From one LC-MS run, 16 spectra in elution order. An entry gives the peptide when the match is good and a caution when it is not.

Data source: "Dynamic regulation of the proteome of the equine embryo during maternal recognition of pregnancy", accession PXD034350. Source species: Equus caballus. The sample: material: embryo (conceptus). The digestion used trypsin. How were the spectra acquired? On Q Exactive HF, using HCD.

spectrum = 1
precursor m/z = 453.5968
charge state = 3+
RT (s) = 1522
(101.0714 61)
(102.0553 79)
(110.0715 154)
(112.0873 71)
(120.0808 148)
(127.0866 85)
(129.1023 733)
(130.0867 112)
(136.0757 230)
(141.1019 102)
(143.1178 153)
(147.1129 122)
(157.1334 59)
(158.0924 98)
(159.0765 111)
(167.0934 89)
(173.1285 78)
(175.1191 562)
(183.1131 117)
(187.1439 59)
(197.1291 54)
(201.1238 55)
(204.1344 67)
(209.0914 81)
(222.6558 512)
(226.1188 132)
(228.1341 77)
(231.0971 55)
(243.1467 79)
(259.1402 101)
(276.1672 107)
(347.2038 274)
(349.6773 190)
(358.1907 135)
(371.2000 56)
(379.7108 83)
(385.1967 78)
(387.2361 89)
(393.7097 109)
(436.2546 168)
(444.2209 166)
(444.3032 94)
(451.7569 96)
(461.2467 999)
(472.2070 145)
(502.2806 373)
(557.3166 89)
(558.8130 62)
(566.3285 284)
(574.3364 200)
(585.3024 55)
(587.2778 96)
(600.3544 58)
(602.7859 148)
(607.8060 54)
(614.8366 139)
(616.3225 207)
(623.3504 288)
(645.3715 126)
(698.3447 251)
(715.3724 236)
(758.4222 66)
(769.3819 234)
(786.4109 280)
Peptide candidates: no reliable match

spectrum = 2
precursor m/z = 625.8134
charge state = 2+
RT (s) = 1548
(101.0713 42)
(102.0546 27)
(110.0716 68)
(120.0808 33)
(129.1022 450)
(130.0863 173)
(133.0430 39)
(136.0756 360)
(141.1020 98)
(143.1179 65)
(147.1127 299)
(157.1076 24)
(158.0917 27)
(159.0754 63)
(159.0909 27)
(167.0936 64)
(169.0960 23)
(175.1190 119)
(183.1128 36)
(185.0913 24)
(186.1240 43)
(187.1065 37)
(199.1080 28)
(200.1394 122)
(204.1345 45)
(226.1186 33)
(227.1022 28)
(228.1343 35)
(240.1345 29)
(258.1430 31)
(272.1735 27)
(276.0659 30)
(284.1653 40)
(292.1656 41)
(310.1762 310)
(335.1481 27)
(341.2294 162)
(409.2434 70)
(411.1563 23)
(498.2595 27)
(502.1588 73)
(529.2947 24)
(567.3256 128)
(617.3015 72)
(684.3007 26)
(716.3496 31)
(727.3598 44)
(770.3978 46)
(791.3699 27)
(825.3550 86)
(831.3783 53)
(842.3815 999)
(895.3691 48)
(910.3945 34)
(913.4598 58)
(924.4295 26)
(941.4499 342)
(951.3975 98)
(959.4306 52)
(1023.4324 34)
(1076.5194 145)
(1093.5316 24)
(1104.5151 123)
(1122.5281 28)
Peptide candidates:
- RIAPEC(cam)DVYK - 0.99
Calculated monoisotopic mass: 1249.6125 Da
Matched intensity: 74%
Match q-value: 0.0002
Assigned peaks: 102.0546 imm(E); 129.1022 y1-H2O; 130.0863 y1-NH3; 133.0430 imm(C(cam)); 136.0756 imm(Y); 141.1020 AP-CO internal; 147.1127 y1; 169.0960 AP internal; 199.1080 PE-CO internal; 227.1022 PE internal; 276.0659 C(cam)D internal; 284.1653 b5^2+; 292.1656 y2-H2O; 310.1762 y2; 341.2294 b3; 409.2434 y3; 502.1588 PEC(cam)D internal; 567.3256 b5; 617.3015 prec-NH3^2+; 684.3007 y5; 727.3598 b6; 825.3550 b7-NH3; 842.3815 b7; 910.3945 y7; 913.4598 a8; 924.4295 b8-NH3; 941.4499 b8; 1076.5194 a9; 1104.5151 b9

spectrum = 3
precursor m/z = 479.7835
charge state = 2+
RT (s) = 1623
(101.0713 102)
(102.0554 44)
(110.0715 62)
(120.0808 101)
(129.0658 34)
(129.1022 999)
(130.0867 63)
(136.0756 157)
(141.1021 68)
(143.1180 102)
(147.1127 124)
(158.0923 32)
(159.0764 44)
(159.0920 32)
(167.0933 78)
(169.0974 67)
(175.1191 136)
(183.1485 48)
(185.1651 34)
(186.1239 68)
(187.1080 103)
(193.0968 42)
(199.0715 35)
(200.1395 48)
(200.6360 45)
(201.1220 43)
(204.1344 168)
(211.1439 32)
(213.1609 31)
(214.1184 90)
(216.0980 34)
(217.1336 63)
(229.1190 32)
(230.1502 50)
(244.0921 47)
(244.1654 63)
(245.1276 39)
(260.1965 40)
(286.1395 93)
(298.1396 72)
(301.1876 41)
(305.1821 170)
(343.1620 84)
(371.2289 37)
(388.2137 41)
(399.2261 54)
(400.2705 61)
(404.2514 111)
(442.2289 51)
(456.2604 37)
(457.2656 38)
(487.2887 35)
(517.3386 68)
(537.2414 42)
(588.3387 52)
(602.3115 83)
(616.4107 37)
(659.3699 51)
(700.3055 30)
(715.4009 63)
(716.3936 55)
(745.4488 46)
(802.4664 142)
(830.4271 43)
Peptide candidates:
- KLEEVVNK - 0.30
- GGVEIVKEK - 0.20
Assigned peaks (top candidate): 102.0554 imm(E); 129.1022 y1-H2O; 130.0867 y1-NH3; 147.1127 y1; 230.1502 y4^2+; 371.2289 b3; 588.3387 y5

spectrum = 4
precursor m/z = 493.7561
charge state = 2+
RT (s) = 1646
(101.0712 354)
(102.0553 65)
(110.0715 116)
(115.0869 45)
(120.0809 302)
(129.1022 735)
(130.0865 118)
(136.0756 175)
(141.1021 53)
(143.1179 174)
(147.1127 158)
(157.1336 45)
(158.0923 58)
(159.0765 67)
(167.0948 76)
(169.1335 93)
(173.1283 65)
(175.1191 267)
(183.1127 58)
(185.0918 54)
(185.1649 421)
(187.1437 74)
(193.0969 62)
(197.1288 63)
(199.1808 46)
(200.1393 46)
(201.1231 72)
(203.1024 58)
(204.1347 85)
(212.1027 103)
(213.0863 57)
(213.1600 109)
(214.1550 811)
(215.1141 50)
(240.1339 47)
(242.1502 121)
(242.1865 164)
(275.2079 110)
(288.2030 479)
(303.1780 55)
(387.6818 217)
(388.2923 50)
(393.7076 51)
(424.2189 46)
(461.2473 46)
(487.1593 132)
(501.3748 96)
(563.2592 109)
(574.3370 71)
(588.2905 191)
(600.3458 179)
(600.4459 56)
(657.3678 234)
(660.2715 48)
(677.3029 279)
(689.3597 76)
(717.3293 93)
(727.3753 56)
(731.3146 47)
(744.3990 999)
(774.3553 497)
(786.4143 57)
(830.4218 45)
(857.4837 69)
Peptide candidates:
- LVPNC(cam)DIR - 0.85
Calculated monoisotopic mass: 985.5015 Da
Matched intensity: 27%
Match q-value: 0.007
Assigned peaks: 158.0923 y1-NH3; 175.1191 y1; 185.1649 a2; 213.1600 b2; 288.2030 y2; 387.6818 y6^2+; 487.1593 PNC(cam)D internal; 563.2592 y4; 660.2715 y5-NH3; 677.3029 y5; 774.3553 y6

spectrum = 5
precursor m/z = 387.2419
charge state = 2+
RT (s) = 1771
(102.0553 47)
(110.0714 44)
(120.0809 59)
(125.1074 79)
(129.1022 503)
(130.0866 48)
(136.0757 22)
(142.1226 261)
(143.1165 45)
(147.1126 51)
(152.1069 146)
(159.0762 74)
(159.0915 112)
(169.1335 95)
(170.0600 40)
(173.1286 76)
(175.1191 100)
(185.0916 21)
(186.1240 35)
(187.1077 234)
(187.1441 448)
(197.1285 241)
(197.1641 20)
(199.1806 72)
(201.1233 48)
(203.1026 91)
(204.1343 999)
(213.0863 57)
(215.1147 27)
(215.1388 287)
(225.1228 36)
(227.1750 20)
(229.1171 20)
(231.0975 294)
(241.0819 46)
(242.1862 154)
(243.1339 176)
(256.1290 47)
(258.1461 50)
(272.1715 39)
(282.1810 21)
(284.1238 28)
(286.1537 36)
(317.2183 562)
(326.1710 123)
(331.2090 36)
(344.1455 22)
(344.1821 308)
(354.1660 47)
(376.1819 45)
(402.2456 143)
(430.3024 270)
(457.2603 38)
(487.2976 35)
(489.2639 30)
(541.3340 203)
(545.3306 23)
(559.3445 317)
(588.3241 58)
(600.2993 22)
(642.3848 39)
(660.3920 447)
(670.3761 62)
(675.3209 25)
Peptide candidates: unidentified

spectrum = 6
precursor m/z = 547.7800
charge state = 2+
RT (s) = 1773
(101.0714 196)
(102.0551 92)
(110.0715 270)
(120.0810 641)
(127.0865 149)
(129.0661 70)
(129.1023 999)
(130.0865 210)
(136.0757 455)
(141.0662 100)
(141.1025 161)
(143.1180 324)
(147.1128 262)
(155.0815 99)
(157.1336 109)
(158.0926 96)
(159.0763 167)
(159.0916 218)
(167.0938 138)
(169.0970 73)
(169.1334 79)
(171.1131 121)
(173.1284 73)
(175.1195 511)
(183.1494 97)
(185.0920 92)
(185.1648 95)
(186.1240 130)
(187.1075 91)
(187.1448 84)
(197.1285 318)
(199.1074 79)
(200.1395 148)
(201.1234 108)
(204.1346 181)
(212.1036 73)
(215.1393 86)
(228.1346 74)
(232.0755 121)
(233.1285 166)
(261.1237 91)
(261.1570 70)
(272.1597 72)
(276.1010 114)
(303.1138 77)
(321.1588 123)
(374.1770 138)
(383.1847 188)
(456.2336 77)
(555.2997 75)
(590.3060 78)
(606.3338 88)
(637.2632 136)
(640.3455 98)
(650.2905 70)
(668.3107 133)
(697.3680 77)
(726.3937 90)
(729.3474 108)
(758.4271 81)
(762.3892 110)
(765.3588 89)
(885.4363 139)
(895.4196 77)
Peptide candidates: no peptide assigned

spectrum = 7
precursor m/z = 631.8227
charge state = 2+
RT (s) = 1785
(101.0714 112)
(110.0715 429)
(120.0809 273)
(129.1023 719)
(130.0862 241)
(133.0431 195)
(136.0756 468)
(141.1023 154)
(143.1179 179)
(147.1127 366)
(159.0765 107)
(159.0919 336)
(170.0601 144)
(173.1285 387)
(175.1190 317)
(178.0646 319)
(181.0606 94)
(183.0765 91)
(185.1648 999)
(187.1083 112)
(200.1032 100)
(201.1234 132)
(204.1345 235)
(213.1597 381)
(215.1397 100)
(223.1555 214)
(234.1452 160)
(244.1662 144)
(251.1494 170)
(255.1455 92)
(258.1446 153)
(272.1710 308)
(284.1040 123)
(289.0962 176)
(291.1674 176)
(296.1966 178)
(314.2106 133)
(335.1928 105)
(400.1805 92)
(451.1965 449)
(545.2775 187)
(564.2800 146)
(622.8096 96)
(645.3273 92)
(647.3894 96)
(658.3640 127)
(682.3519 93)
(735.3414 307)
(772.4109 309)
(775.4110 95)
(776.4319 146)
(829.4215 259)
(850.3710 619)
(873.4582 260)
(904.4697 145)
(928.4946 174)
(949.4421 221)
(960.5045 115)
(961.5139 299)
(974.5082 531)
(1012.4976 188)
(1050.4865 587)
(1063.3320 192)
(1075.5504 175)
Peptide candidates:
- VITVDGNIC(cam)SGK - 0.99
Calculated monoisotopic mass: 1261.6336 Da
Matched intensity: 41%
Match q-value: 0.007
Assigned peaks: 129.1023 y1-H2O; 130.0862 y1-NH3; 133.0431 imm(C(cam)); 147.1127 y1; 185.1648 a2; 187.1083 y2-NH3; 204.1345 y2; 213.1597 b2; 291.1674 y3; 296.1966 b3-H2O; 314.2106 b3; 400.1805 DGNI internal; 451.1965 y4; 564.2800 y5; 735.3414 y7; 850.3710 y8; 949.4421 y9; 1050.4865 y10

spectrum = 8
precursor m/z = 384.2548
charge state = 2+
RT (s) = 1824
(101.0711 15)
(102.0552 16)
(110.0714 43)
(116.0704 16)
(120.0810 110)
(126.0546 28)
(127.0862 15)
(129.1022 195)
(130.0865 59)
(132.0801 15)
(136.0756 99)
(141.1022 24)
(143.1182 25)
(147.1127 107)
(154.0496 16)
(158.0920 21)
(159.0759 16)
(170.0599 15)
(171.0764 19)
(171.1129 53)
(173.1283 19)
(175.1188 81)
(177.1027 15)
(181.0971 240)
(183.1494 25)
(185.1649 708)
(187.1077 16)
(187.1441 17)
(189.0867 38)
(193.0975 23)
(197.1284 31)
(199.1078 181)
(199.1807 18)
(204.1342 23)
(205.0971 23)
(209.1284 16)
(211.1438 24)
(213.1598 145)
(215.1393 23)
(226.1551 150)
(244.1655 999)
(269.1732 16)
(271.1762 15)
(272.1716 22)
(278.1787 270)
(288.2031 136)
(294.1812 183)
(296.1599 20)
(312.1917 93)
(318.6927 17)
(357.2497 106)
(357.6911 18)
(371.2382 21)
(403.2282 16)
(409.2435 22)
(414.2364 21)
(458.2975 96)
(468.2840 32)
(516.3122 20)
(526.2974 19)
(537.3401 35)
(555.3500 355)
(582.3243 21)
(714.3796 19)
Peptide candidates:
- VLPTIPK - 0.80
Assigned peaks: 129.1022 y1-H2O; 130.0865 y1-NH3; 147.1127 y1; 171.1129 PT-CO internal; 181.0971 PT-H2O internal; 183.1494 LP-CO internal; 185.1649 a2; 187.1441 TI-CO internal; 197.1284 TI-H2O internal; 199.1078 PT internal; 211.1438 LP internal; 213.1598 b2; 215.1393 TI internal; 226.1551 y2-H2O; 244.1655 y2; 269.1732 y5-H2O^2+; 278.1787 y5^2+; 294.1812 LPT-H2O internal; 312.1917 LPT internal; 357.2497 y3; 409.2435 PTIP internal; 458.2975 y4; 537.3401 y5-H2O; 555.3500 y5

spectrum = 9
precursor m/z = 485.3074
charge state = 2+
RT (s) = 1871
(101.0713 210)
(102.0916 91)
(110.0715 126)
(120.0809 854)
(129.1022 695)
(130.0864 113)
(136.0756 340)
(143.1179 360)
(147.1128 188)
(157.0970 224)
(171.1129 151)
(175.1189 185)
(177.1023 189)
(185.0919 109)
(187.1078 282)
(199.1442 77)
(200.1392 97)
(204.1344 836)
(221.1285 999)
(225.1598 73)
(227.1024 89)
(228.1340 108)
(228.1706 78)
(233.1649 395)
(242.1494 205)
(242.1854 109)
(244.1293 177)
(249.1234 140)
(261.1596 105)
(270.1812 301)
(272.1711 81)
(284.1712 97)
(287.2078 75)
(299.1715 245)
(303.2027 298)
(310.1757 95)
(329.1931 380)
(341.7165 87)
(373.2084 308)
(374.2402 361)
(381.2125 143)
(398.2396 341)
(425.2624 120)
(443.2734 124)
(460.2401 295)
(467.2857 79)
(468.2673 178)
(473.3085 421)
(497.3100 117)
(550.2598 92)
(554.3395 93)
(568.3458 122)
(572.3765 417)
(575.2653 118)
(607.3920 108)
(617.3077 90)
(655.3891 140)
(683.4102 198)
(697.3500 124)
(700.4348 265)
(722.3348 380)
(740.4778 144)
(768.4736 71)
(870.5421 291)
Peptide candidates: unassigned

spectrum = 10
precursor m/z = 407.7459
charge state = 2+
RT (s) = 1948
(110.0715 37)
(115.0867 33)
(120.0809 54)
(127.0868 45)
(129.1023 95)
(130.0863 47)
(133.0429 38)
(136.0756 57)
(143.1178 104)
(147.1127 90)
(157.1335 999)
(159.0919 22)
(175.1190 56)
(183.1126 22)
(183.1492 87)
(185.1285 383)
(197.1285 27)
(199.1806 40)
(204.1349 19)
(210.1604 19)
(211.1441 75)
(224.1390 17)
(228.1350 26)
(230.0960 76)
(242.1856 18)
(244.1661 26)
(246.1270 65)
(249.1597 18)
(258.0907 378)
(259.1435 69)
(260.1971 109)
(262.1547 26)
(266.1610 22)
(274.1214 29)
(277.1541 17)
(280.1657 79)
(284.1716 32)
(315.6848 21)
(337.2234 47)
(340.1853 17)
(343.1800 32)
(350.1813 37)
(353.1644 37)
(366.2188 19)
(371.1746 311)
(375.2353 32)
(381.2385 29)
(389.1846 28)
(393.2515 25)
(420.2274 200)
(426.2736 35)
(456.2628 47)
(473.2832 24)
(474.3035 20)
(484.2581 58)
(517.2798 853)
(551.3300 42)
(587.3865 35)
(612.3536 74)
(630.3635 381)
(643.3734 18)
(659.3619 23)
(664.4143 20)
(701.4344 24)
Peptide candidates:
- AIIPC(cam)IK - 0.40
- AILPC(cam)IK - 0.40
Assigned peaks (top candidate): 129.1023 y1-H2O; 130.0863 y1-NH3; 133.0429 imm(C(cam)); 147.1127 y1; 157.1335 a2; 183.1492 IP-CO internal; 185.1285 b2; 211.1441 IP internal; 230.0960 PC(cam)-CO internal; 242.1856 y2-H2O; 246.1270 C(cam)I-CO internal; 258.0907 PC(cam) internal; 259.1435 y4^2+; 260.1971 y2; 274.1214 C(cam)I internal; 315.6848 y5^2+; 371.1746 IPC(cam) internal; 420.2274 y3; 484.2581 IIPC(cam) internal; 517.2798 y4; 630.3635 y5

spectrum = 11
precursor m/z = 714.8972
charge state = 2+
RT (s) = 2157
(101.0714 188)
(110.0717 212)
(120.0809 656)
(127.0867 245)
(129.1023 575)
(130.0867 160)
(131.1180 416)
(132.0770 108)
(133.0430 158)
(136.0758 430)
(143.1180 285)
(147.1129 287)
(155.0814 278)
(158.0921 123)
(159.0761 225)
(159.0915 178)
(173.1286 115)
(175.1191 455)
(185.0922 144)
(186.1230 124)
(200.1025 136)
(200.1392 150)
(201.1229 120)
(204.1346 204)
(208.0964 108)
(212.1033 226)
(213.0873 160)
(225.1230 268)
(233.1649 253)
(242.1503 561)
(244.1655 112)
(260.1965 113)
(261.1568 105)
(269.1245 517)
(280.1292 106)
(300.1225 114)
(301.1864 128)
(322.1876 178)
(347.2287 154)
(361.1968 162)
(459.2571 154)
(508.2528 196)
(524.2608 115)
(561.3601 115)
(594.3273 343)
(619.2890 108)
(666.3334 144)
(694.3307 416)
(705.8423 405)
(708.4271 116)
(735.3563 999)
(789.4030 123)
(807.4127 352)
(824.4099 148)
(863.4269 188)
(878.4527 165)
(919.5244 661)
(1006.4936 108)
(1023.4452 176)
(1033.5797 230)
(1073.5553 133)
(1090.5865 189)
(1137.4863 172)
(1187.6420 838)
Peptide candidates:
- IQPGNPNFTLSLK - 0.99
Calculated monoisotopic mass: 1427.7773 Da
Matched intensity: 37%
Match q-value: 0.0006
Assigned peaks: 101.0714 imm(Q); 120.0809 imm(F); 129.1023 y1-H2O; 130.0867 y1-NH3; 147.1129 y1; 225.1230 b2-NH3; 242.1503 b2; 260.1965 y2; 269.1245 PGN internal; 347.2287 y3; 561.3601 y5; 594.3273 y11^2+; 708.4271 y6; 919.5244 y8; 1073.5553 y10-NH3; 1090.5865 y10; 1187.6420 y11
Probably mixed in: ALHADWLAQNC(cam)QPNYWR (3+), giving 175.1191 y1; 322.1876 b3; 361.1968 y2; 508.2528 b5; 524.2608 y3; 694.3307 b6; 735.3563 y5; 807.4127 b7; 878.4527 b8; 1023.4452 y7; 1137.4863 y8

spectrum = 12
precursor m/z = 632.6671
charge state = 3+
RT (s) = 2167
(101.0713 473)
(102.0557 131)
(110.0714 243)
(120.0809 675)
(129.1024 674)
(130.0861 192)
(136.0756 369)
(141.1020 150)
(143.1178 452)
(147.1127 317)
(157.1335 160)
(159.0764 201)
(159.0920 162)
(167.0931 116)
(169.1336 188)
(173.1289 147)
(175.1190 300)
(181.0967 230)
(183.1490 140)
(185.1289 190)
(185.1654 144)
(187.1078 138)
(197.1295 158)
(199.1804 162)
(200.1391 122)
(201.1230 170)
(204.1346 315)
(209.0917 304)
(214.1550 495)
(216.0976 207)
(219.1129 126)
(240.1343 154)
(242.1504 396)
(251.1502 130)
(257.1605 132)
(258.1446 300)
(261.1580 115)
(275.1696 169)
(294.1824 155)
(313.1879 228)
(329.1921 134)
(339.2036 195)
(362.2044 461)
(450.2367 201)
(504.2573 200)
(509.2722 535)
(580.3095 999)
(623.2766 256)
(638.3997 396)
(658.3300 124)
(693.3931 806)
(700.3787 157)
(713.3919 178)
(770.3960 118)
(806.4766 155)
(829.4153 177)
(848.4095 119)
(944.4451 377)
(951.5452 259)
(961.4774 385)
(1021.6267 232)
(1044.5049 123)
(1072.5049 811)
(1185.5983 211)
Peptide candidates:
- EPIQLHEDQILAFSQK - 0.99
Calculated monoisotopic mass: 1894.9789 Da
Matched intensity: 62%
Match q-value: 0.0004
Assigned peaks: 101.0713 imm(Q); 102.0557 a1; 110.0714 imm(H); 120.0809 imm(F); 129.1024 y1-H2O; 130.0861 y1-NH3; 147.1127 y1; 157.1335 LA-CO internal; 185.1289 LA internal; 209.0917 b2-H2O; 214.1550 IQ-CO internal; 216.0976 SQ internal; 219.1129 AF internal; 242.1504 IQ internal; 251.1502 LH internal; 257.1605 y2-H2O; 258.1446 y2-NH3; 275.1696 y2; 339.2036 PIQ internal; 362.2044 y3; 450.2367 b4-H2O; 509.2722 y4; 580.3095 y5; 658.3300 y11^2+; 693.3931 y6; 700.3787 b6-H2O; 770.3960 y13-NH3^2+; 806.4766 y7; 829.4153 b7-H2O; 944.4451 b8-H2O; 1072.5049 b9-H2O; 1185.5983 b10-H2O

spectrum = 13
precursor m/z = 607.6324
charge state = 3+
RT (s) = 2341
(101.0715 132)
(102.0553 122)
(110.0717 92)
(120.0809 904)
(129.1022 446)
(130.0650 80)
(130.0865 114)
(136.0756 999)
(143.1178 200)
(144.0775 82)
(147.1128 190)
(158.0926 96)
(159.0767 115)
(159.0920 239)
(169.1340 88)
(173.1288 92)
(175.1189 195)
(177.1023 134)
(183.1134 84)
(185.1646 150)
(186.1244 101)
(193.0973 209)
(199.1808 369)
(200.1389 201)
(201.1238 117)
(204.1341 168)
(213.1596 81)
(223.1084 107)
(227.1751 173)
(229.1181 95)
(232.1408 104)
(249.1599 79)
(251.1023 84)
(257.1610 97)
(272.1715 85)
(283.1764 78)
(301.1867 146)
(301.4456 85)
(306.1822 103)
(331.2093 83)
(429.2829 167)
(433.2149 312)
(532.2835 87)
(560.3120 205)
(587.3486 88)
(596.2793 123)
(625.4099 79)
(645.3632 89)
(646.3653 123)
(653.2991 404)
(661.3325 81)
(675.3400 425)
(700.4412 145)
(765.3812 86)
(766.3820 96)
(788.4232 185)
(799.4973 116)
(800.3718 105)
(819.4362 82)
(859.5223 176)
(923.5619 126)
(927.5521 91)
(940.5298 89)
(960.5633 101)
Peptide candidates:
- QSYFASVSYLDTQVGR - 0.90
Calculated monoisotopic mass: 1819.8741 Da
Matched intensity: 31%
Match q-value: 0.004
Assigned peaks: 101.0715 a1; 120.0809 imm(F); 136.0756 imm(Y); 158.0926 y1-NH3; 175.1189 y1; 232.1408 y2; 331.2093 y3; 560.3120 y5; 675.3400 y6; 788.4232 y7

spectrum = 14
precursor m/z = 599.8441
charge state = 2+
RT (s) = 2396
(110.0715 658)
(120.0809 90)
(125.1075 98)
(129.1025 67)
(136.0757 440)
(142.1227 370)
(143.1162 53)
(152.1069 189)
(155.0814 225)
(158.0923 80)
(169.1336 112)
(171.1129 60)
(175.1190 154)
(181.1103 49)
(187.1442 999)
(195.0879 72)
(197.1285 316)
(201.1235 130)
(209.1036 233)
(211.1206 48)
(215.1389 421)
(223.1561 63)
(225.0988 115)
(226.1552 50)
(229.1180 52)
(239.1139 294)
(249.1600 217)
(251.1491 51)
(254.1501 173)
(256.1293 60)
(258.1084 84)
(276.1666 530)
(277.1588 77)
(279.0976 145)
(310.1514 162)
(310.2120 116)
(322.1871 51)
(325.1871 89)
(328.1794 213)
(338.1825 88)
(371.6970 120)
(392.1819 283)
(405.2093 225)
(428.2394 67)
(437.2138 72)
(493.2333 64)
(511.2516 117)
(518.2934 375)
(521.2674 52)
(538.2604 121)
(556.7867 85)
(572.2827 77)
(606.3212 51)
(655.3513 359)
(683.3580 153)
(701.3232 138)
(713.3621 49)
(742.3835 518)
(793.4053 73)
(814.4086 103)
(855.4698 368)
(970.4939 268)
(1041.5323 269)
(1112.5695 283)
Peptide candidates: no confident match
A peptide near this m/z would explain some peaks: LTLYDIAHTPGVAADLSHIETR (4+), giving 175.1190 y1; 215.1389 b2; 276.1666 y2; 405.2093 y3; 518.2934 y4; 655.3513 y5; 742.3835 y6; 855.4698 y7; 970.4939 y8; 1041.5323 y9; 1112.5695 y10

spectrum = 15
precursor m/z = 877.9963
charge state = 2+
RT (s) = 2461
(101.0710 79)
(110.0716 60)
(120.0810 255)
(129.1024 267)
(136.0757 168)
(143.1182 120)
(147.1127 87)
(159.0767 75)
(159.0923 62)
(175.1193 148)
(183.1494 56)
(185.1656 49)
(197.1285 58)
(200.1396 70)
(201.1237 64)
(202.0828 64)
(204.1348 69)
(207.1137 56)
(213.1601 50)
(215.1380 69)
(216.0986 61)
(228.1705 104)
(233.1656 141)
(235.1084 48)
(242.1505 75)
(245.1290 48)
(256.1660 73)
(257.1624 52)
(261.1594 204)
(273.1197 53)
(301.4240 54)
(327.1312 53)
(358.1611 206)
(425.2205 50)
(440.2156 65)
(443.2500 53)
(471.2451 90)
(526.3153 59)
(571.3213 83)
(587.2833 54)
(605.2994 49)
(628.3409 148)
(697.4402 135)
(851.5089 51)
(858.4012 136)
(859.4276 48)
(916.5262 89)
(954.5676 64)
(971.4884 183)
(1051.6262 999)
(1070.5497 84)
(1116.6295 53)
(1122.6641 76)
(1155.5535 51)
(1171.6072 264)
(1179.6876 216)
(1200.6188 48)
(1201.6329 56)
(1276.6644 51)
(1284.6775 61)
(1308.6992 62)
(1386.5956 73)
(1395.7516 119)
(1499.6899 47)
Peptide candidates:
- LFVSEGAPGSLPVLAAAR - 0.90
Calculated monoisotopic mass: 1753.9727 Da
Matched intensity: 37%
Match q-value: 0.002
Assigned peaks: 120.0810 imm(F); 175.1193 y1; 233.1656 a2; 256.1660 LAA internal; 261.1594 b2; 526.3153 y11^2+; 697.4402 y7; 954.5676 y10; 1051.6262 y11; 1122.6641 y12; 1179.6876 y13; 1395.7516 y15

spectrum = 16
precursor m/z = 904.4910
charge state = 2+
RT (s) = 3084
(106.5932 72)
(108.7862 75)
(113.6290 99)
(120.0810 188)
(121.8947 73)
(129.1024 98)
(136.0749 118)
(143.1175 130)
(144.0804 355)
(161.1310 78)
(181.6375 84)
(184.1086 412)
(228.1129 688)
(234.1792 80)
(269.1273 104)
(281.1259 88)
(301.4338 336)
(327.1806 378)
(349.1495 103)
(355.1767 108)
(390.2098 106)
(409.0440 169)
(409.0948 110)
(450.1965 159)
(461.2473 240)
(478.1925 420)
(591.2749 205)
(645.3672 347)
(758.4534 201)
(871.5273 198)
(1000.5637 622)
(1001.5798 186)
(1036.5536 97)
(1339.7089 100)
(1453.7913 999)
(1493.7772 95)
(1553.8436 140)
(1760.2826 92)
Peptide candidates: no peptide assigned